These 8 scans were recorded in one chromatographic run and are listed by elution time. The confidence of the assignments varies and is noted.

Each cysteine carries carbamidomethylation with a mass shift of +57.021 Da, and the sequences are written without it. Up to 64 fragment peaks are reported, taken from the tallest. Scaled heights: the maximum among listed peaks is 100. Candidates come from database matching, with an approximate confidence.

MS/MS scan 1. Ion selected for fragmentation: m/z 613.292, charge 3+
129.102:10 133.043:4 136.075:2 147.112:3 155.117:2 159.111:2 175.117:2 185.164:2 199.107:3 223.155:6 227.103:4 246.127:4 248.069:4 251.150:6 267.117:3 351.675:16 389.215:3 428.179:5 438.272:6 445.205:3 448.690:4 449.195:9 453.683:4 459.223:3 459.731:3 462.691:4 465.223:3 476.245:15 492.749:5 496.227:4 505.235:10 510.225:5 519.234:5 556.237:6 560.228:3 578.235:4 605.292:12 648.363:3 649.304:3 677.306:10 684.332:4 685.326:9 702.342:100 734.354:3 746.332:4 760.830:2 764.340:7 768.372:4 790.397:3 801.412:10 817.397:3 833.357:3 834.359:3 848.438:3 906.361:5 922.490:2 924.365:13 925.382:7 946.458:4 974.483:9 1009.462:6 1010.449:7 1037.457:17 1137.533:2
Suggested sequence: M(+15.99)EGGIEEFKPPESNQK as its M+2 isotope - tentative or M(+15.99)EGGIEEKFPPESNQK as its M+2 isotope - speculative
The order of two neighbouring residues is in doubt.
Neutral mass: 1836.854 Da (M+2 peak)
Ion assignments (best match):
129.102 10 y1-H2O+
133.043 4 n/a
136.075 2 n/a
147.112 3 y1+
155.117 2 n/a
159.111 2 n/a
175.117 2 n/a
185.164 2 n/a
199.107 3 internal PE-CO
223.155 6 n/a
227.103 4 internal PE
246.127 4 n/a
248.069 4 n/a
251.150 6 n/a
267.117 3 n/a
351.675 16 y6++
389.215 3 y3+
428.179 5 internal PESN
438.272 6 n/a
445.205 3 n/a
448.690 4 n/a
449.195 9 n/a
453.683 4 n/a
459.223 3 y4-NH3+
459.731 3 n/a
462.691 4 n/a
465.223 3 n/a
476.245 15 y4+
492.749 5 n/a
496.227 4 n/a
505.235 10 n/a
510.225 5 b9-H2O++
519.234 5 b9++
556.237 6 internal PESNQ
560.228 3 n/a
578.235 4 n/a
605.292 12 y5+
648.363 3 n/a
649.304 3 n/a
677.306 10 n/a
684.332 4 y6-H2O+
685.326 9 n/a
702.342 100 y6+
734.354 3 n/a
746.332 4 n/a
760.830 2 n/a
764.340 7 n/a
768.372 4 n/a
790.397 3 n/a
801.412 10 n/a
817.397 3 n/a
833.357 3 n/a
834.359 3 n/a
848.438 3 n/a
906.361 5 n/a
922.490 2 n/a
924.365 13 n/a
925.382 7 n/a
946.458 4 n/a
974.483 9 n/a
1009.462 6 a9+
1010.449 7 n/a
1037.457 17 b9+
1137.533 2 n/a

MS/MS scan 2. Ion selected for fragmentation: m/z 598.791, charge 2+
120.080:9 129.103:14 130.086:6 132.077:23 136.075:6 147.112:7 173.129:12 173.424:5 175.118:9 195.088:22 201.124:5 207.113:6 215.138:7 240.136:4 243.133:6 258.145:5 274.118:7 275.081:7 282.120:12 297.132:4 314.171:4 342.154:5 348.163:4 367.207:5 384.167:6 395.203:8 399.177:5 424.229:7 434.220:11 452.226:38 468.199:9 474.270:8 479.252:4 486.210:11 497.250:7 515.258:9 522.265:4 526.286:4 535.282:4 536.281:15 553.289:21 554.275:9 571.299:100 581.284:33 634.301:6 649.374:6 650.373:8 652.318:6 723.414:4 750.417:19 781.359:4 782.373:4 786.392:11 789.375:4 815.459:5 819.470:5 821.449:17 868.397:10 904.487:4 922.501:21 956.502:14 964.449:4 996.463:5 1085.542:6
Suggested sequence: SLQSFCPTTR - good
Modifications: only the fixed ones
Molecular formula: C50H81N15O17S
Share of listed intensity explained: 10%
Neutral mass: 1195.567 Da
Ion assignments:
120.080 9 imm(F)
129.103 14 n/a
130.086 6 n/a
132.077 23 n/a
136.075 6 n/a
147.112 7 n/a
173.129 12 a2+
173.424 5 n/a
175.118 9 y1+
195.088 22 n/a
201.124 5 b2+
207.113 6 n/a
215.138 7 n/a
240.136 4 n/a
243.133 6 n/a
258.145 5 n/a
274.118 7 n/a
275.081 7 n/a
282.120 12 n/a
297.132 4 n/a
314.171 4 n/a
342.154 5 n/a
348.163 4 n/a
367.207 5 n/a
384.167 6 n/a
395.203 8 n/a
399.177 5 n/a
424.229 7 n/a
434.220 11 n/a
452.226 38 n/a
468.199 9 n/a
474.270 8 y4+
479.252 4 n/a
486.210 11 n/a
497.250 7 n/a
515.258 9 n/a
522.265 4 n/a
526.286 4 n/a
535.282 4 n/a
536.281 15 n/a
553.289 21 n/a
554.275 9 n/a
571.299 100 n/a
581.284 33 n/a
634.301 6 y5+
649.374 6 n/a
650.373 8 n/a
652.318 6 n/a
723.414 4 n/a
750.417 19 n/a
781.359 4 y6+
782.373 4 n/a
786.392 11 n/a
789.375 4 n/a
815.459 5 n/a
819.470 5 n/a
821.449 17 n/a
868.397 10 y7+
904.487 4 n/a
922.501 21 n/a
956.502 14 n/a
964.449 4 n/a
996.463 5 y8+
1085.542 6 n/a

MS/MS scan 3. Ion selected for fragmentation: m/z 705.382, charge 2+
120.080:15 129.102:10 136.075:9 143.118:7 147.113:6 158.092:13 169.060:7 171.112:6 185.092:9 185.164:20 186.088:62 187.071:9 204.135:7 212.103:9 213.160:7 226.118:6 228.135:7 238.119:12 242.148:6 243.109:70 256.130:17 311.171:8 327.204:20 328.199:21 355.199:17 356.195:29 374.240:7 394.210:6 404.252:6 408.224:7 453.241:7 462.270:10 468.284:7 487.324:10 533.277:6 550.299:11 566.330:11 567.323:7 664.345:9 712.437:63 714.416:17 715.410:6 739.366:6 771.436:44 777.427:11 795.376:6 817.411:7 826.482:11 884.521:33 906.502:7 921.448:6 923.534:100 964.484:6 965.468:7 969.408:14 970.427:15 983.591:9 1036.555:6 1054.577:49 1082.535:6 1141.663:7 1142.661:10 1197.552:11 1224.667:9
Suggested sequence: NAGIMPNPQLNIK - firm
Modifications: none
Molecular formula: C61H104N18O18S
Share of listed intensity explained: 57%
Neutral mass: 1408.749 Da
Ion assignments:
120.080 15 n/a
129.102 10 y1-H2O+
136.075 9 n/a
143.118 7 internal GI-CO
147.113 6 y1+
158.092 13 a2+
169.060 7 b2-NH3+
171.112 6 internal GI
185.092 9 n/a
185.164 20 n/a
186.088 62 b2+
187.071 9 n/a
204.135 7 n/a
212.103 9 internal PN
213.160 7 n/a
226.118 6 internal PQ
228.135 7 internal LN
238.119 12 n/a
242.148 6 internal QL
243.109 70 b3+
256.130 17 n/a
311.171 8 n/a
327.204 20 n/a
328.199 21 a4+
355.199 17 n/a
356.195 29 b4+
374.240 7 y3+
394.210 6 n/a
404.252 6 n/a
408.224 7 n/a
453.241 7 n/a
462.270 10 y8++
468.284 7 n/a
487.324 10 y4+
533.277 6 n/a
550.299 11 internal PNPQL
566.330 11 internal PQLNI
567.323 7 n/a
664.345 9 internal PNPQLN
712.437 63 y6+
714.416 17 n/a
715.410 6 n/a
739.366 6 n/a
771.436 44 n/a
777.427 11 n/a
795.376 6 b8+
817.411 7 n/a
826.482 11 y7+
884.521 33 n/a
906.502 7 y8-NH3+
921.448 6 n/a
923.534 100 y8+
964.484 6 n/a
965.468 7 n/a
969.408 14 n/a
970.427 15 n/a
983.591 9 n/a
1036.555 6 n/a
1054.577 49 y9+
1082.535 6 n/a
1141.663 7 n/a
1142.661 10 n/a
1197.552 11 n/a
1224.667 9 y11+

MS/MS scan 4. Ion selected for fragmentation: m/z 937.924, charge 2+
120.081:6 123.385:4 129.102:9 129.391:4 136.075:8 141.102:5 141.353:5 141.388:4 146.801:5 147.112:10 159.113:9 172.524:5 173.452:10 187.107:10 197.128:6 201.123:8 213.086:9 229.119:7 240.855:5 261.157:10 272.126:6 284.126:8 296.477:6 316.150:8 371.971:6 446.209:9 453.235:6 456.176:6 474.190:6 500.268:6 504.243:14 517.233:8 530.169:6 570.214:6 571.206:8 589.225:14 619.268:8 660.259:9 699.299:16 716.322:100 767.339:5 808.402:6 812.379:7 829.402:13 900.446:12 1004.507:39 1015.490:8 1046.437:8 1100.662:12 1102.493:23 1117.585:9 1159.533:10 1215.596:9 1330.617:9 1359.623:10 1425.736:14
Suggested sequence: APDGGFDLSDALPDNENK - firm
Modifications: none
Molecular formula: C79H119N21O32
Share of listed intensity explained: 58%
Neutral mass: 1873.833 Da
Ion assignments:
120.081 6 imm(F)
123.385 4 n/a
129.102 9 y1-H2O+
129.391 4 n/a
136.075 8 n/a
141.102 5 a2+
141.353 5 n/a
141.388 4 n/a
146.801 5 n/a
147.112 10 y1+
159.113 9 n/a
172.524 5 n/a
173.452 10 n/a
187.107 10 n/a
197.128 6 n/a
201.123 8 internal LS
213.086 9 internal PD
229.119 7 internal DL
240.855 5 n/a
261.157 10 y2+
272.126 6 n/a
284.126 8 b3+
296.477 6 n/a
316.150 8 internal DLS
371.971 6 n/a
446.209 9 n/a
453.235 6 n/a
456.176 6 internal PDNE
474.190 6 n/a
500.268 6 n/a
504.243 14 y4+
517.233 8 n/a
530.169 6 n/a
570.214 6 internal PDNEN
571.206 8 n/a
589.225 14 internal PDGGFD
619.268 8 y5+
660.259 9 b7+
699.299 16 y6-NH3+
716.322 100 y6+
767.339 5 n/a
808.402 6 n/a
812.379 7 y7-NH3+
829.402 13 y7+
900.446 12 y8+
1004.507 39 n/a
1015.490 8 n/a
1046.437 8 b11+
1100.662 12 n/a
1102.493 23 y10+
1117.585 9 n/a
1159.533 10 b12+
1215.596 9 y11+
1330.617 9 y12+
1359.623 10 n/a
1425.736 14 n/a

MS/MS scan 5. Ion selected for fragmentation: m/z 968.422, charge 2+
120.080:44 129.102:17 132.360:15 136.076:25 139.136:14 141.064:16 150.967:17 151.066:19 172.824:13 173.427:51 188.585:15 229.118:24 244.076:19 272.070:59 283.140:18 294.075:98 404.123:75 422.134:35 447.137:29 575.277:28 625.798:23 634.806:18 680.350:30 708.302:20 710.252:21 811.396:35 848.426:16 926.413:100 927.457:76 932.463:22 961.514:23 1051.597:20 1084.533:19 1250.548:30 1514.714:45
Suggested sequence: GPQLFHMDPSGTFVQCD - good
Modifications: only the fixed ones
Molecular formula: C84H122N22O27S2
Share of listed intensity explained: 43%
Neutral mass: 1934.829 Da
Ion assignments:
120.080 44 imm(F)
129.102 17 n/a
132.360 15 n/a
136.076 25 n/a
139.136 14 n/a
141.064 16 n/a
150.967 17 n/a
151.066 19 n/a
172.824 13 n/a
173.427 51 n/a
188.585 15 n/a
229.118 24 n/a
244.076 19 n/a
272.070 59 n/a
283.140 18 b3+
294.075 98 y2+
404.123 75 y3-H2O+
422.134 35 y3+
447.137 29 n/a
575.277 28 n/a
625.798 23 n/a
634.806 18 n/a
680.350 30 b6+
708.302 20 n/a
710.252 21 n/a
811.396 35 b7+
848.426 16 n/a
926.413 100 b8+
927.457 76 n/a
932.463 22 n/a
961.514 23 n/a
1051.597 20 n/a
1084.533 19 n/a
1250.548 30 n/a
1514.714 45 b14+

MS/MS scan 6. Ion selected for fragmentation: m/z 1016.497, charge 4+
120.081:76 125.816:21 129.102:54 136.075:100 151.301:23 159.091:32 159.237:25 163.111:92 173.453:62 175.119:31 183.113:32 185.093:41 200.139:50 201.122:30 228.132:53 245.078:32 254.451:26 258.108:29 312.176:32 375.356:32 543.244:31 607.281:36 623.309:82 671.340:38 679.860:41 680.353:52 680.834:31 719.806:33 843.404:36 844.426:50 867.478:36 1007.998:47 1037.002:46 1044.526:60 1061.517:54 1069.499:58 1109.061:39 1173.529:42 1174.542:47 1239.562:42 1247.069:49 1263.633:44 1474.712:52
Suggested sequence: QVFAENKDEIALVLFGTDGTDN(+0.98)PLSGGDQYQNITVHR - tentative or QVFAENKDEIALVLFGTDGTDNPLSGGDQ(+0.98)YQNITVHR - speculative
The site of the modification is ambiguous.
Neutral mass: 4061.959 Da
Ion assignments (best match):
120.081 76 imm(F)
125.816 21 n/a
129.102 54 n/a
136.075 100 imm(Y)
151.301 23 n/a
159.091 32 n/a
159.237 25 n/a
163.111 92 n/a
173.453 62 n/a
175.119 31 y1+
183.113 32 internal LS-H2O
185.093 41 n/a
200.139 50 a2+
201.122 30 internal LS
228.132 53 b2+
245.078 32 internal DE
254.451 26 n/a
258.108 29 n/a
312.176 32 y2+
375.356 32 n/a
543.244 31 n/a
607.281 36 n/a
623.309 82 b11++
671.340 38 b12-NH3++
679.860 41 b12++
680.353 52 n/a
680.834 31 n/a
719.806 33 n/a
843.404 36 n/a
844.426 50 n/a
867.478 36 y7+
1007.998 47 n/a
1037.002 46 y19++
1044.526 60 y29+++
1061.517 54 n/a
1069.499 58 n/a
1109.061 39 n/a
1173.529 42 y22++
1174.542 47 n/a
1239.562 42 n/a
1247.069 49 y23++
1263.633 44 n/a
1474.712 52 y13+

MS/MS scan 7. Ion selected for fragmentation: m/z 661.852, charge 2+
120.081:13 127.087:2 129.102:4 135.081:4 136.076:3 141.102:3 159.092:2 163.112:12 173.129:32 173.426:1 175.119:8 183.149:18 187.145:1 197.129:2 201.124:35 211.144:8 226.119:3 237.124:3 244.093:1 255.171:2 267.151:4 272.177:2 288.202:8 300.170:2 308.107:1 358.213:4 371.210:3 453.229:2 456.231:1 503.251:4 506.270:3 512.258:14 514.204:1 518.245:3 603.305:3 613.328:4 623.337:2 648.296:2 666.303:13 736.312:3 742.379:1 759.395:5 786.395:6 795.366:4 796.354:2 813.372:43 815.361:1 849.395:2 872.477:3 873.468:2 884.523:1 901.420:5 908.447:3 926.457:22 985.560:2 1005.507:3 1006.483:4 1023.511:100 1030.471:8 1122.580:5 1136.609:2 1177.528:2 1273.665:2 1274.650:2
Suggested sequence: SLVPLFCW(+31.99)LR - good
Modifications: dioxidation on W8
Molecular formula: C62H95N15O15S
Share of listed intensity explained: 74%
Neutral mass: 1321.689 Da
Ion assignments:
120.081 13 imm(F)
127.087 2 n/a
129.102 4 n/a
135.081 4 n/a
136.076 3 n/a
141.102 3 n/a
159.092 2 imm(W)
163.112 12 n/a
173.129 32 a2+
173.426 1 n/a
175.119 8 y1+
183.149 18 internal PL-CO
187.145 1 n/a
197.129 2 internal VP
201.124 35 b2+
211.144 8 internal PL
226.119 3 n/a
237.124 3 n/a
244.093 1 n/a
255.171 2 n/a
267.151 4 n/a
272.177 2 n/a
288.202 8 y2+
300.170 2 n/a
308.107 1 internal FC
358.213 4 internal PLF
371.210 3 n/a
453.229 2 n/a
456.231 1 n/a
503.251 4 n/a
506.270 3 y3+
512.258 14 y7++
514.204 1 n/a
518.245 3 internal PLFC
603.305 3 n/a
613.328 4 n/a
623.337 2 n/a
648.296 2 y4-H2O+
666.303 13 y4+
736.312 3 internal PLFCW(+31.99)
742.379 1 n/a
759.395 5 n/a
786.395 6 n/a
795.366 4 n/a
796.354 2 n/a
813.372 43 y5+
815.361 1 n/a
849.395 2 internal PLFCW(+31.99)L
872.477 3 n/a
873.468 2 n/a
884.523 1 n/a
901.420 5 n/a
908.447 3 n/a
926.457 22 y6+
985.560 2 n/a
1005.507 3 n/a
1006.483 4 y7-NH3+
1023.511 100 y7+
1030.471 8 n/a
1122.580 5 y8+
1136.609 2 n/a
1177.528 2 n/a
1273.665 2 n/a
1274.650 2 n/a

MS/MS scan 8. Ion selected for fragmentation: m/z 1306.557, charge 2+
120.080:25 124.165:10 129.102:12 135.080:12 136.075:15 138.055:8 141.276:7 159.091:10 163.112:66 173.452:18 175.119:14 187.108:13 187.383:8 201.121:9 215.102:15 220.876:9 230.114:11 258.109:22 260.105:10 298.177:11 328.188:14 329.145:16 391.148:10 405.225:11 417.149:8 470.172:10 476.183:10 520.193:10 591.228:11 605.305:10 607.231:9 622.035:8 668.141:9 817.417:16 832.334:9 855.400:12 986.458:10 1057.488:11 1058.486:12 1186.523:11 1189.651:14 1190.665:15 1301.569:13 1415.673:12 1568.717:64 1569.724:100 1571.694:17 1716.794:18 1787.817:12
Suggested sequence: MMQEAM(+15.99)SAFPGIDEAMSYAEVMR as its M+1 isotope - firm
Modifications: oxidation on M6
Molecular formula: C109H171N27O37S5
Share of listed intensity explained: 47%
Neutral mass: 2611.099 Da (M+1 peak)
Ion assignments:
120.080 25 imm(F)
124.165 10 n/a
129.102 12 n/a
135.080 12 n/a
136.075 15 imm(Y)
138.055 8 n/a
141.276 7 n/a
159.091 10 n/a
163.112 66 n/a
173.452 18 n/a
175.119 14 y1+
187.108 13 n/a
187.383 8 n/a
201.121 9 n/a
215.102 15 n/a
220.876 9 n/a
230.114 11 n/a
258.109 22 n/a
260.105 10 n/a
298.177 11 n/a
328.188 14 n/a
329.145 16 internal QEA
391.148 10 b3+
405.225 11 y3+
417.149 8 n/a
470.172 10 n/a
476.183 10 internal QEAM(+15.99)
520.193 10 b4+
591.228 11 b5+
605.305 10 y5+
607.231 9 n/a
622.035 8 n/a
668.141 9 n/a
817.417 16 n/a
832.334 9 b8-CH4SO+
855.400 12 y7+
986.458 10 y8+
1057.488 11 y9+
1058.486 12 y9+ iso1
1186.523 11 y10+
1189.651 14 n/a
1190.665 15 n/a
1301.569 13 y11+
1415.673 12 n/a
1568.717 64 y14+
1569.724 100 y14+ iso1
1571.694 17 n/a
1716.794 18 n/a
1787.817 12 n/a

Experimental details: Sample source (organism): Homo sapiens. Recorded for this sample: strain: HEK293T; material: cells; genotype: 3x-FLAG-viperin overexpression; treatment: anti-FLAG pull-down; extract: anti-FLAG immunoprecipitation. Proteins were subjected to digestion with trypsin. The fragmentation method was HCD, and the measurements were made on Orbitrap Fusion.